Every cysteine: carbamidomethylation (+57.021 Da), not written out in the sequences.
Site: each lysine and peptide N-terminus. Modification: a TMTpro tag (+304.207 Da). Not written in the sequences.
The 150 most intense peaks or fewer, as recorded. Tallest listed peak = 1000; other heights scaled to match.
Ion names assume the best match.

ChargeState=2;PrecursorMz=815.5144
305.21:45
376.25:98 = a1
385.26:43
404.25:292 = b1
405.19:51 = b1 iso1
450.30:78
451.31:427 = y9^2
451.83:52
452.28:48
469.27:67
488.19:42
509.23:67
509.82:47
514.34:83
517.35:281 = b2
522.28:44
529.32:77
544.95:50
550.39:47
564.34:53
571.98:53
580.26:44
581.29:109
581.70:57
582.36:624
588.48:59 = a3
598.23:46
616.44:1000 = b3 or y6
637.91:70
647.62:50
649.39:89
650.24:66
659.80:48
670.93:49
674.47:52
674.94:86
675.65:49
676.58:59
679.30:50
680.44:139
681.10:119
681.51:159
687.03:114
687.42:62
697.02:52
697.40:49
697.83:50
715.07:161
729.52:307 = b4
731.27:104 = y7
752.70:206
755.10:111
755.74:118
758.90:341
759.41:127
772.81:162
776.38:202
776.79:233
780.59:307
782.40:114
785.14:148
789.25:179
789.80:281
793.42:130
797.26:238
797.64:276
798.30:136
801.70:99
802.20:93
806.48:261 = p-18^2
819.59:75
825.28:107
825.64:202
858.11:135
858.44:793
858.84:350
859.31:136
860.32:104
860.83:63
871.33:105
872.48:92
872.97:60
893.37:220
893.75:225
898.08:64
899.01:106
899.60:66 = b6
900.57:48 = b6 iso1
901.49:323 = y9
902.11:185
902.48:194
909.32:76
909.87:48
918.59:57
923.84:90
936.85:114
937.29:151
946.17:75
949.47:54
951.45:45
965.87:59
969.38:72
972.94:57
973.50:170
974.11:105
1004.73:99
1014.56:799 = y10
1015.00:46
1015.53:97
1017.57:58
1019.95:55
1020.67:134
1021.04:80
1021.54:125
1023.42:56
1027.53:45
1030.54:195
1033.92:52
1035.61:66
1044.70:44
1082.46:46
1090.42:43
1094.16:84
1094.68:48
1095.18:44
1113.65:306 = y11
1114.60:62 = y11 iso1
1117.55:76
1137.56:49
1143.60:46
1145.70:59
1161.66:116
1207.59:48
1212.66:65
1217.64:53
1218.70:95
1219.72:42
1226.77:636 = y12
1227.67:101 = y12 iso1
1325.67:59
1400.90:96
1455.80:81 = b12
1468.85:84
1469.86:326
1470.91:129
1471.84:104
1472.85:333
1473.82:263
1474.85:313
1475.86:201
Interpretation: VLVIGLDGALLSR, confident, 99%
Modifications: only the fixed ones
Chemical formula: C68[13C]7H133N17[15N]2O20
Calculated mass: 1629.0150 Da
Intensity explained: 26%
Bond coverage: 6 of 12
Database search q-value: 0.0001
Protein: Nucleotide pyrophosphatase (KY5_2995c, A0A291Q963)
Location: 37-49
Precursor neutral mass: 1629.014 Da

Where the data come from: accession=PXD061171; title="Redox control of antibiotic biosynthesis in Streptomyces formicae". Derived from Streptomyces formicae. Sample details: material: whole-cell biomass; medium: SFM agar; time: 5 days growth. Peptides were produced with trypsin as the protease. Run on Orbitrap Eclipse, fragmented with CID. Low-resolution MS/MS; allow 0.5 m/z on fragment masses.